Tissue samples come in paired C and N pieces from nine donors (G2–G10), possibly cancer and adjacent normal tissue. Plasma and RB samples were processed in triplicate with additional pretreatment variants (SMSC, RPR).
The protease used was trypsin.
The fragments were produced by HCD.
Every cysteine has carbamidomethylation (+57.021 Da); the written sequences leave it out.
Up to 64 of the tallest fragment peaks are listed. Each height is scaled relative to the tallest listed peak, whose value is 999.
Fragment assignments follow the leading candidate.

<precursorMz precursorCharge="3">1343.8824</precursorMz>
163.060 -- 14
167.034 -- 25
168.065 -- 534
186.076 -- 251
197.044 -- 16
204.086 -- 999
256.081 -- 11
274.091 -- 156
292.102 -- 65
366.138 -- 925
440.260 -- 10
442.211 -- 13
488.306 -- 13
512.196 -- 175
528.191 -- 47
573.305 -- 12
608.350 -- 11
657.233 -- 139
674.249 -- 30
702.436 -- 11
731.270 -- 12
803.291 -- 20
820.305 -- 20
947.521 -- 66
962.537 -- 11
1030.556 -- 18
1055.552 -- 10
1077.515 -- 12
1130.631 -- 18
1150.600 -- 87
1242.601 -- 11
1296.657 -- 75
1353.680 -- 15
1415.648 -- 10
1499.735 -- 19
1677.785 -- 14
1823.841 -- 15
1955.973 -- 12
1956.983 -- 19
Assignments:
488.306  y4
702.436  y6 +TL
573.305  b5
442.211  b4-H2O
168.065  HexNAc-2H2O
186.076  HexNAc-H2O
204.086  HexNAc
274.091  NeuAc-H2O
292.102  NeuAc
366.138  HexHexNAc
512.196  HexHexNAcFuc
528.191  Hex2HexNAc
657.233  HexHexNAcNeuAc
947.521  Y0
1150.600  Y1
1296.657  Y1+Fuc
1353.680  Y2
1499.735  Y2+Fuc
1677.785  Y4
Leading candidate: N[Glycan:HexNAc6Hex7Fuc1NeuAc2]MTLLVEK picked at isotope +1 (confidence 0.90)
Elemental formula: C159H266N18O98S
Cleavages seen: 3 of 7
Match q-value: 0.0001
Precursor neutral mass: 4028.625 Da (M+1 peak)
Stretches of unproven order: N1-M2, T3-L4, V6-K8